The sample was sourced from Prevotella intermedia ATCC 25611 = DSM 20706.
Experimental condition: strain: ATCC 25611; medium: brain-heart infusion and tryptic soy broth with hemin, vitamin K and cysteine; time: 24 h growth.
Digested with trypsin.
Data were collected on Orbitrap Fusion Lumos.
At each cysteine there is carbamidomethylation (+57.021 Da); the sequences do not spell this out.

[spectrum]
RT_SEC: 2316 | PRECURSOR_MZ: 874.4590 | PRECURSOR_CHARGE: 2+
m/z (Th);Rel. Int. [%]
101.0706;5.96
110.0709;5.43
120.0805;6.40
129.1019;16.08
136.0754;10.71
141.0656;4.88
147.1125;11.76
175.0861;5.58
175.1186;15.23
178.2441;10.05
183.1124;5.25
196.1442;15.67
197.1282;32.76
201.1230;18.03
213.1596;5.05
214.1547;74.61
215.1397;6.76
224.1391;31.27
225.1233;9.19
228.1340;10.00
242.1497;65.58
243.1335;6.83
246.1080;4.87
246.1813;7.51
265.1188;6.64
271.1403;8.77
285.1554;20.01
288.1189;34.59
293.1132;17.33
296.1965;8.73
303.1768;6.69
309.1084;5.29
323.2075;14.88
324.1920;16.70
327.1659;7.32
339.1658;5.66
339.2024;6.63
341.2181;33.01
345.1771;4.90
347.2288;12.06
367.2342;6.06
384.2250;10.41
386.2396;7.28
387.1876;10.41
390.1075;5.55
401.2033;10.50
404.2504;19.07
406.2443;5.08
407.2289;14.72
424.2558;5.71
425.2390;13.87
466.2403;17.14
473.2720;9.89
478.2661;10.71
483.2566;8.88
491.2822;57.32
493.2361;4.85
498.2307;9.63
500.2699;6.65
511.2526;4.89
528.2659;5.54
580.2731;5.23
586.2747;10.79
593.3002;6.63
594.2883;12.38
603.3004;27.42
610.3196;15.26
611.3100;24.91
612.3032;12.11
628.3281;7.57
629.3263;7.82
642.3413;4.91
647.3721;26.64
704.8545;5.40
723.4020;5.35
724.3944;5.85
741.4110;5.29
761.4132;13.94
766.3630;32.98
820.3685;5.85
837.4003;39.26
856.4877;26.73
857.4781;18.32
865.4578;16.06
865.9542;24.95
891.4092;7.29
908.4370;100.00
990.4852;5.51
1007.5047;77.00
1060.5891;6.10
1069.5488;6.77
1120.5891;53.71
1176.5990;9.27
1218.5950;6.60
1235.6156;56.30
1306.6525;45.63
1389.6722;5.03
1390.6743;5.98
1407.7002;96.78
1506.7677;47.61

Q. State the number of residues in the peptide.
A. Length: 15 residues.

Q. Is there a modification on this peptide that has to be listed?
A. Negative.

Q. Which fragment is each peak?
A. y1 +R at 175.1186; y2 +Q at 303.1768; y3 +Y at 466.2403; y4 +H at 603.3004; y5 +Y at 766.3630; y6 +A at 837.4003; y7 +A at 908.4370; y8 +V at 1007.5047; y9 +L at 1120.5891; y10 +D at 1235.6156; y11 +A at 1306.6525; y12 +T at 1407.7002; y13 +V at 1506.7677; b2 +QL at 242.1497; b3 +V at 341.2181; b6 +TAD at 628.3281; b7 +L at 741.4110; y4-17 at 586.2747; y6-17 at 820.3685; y7-17 at 891.4092; y8-17 at 990.4852; y10-17 at 1218.5950; y12-17 at 1390.6743; b2-18 at 224.1391; b2-17 at 225.1233; b3-18 at 323.2075; b3-17 at 324.1920; b4-18 at 424.2558; b4-17 at 425.2390; b6-18 at 610.3196; b7-18 at 723.4020; a1 at 101.0706; a2 at 214.1547; parent-18^2 at 865.4578; parent-17^2 at 865.9542; internal VT-18 at 183.1124; internal VT at 201.1230; internal LV at 213.1596; internal TAD at 288.1189; internal VTAD at 387.1876; internal TADL at 401.2033; Imm-H at 110.0709; Imm-Y at 136.0754

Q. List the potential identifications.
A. QLVTADLVAAYHYQR
Confidence: confident, 99%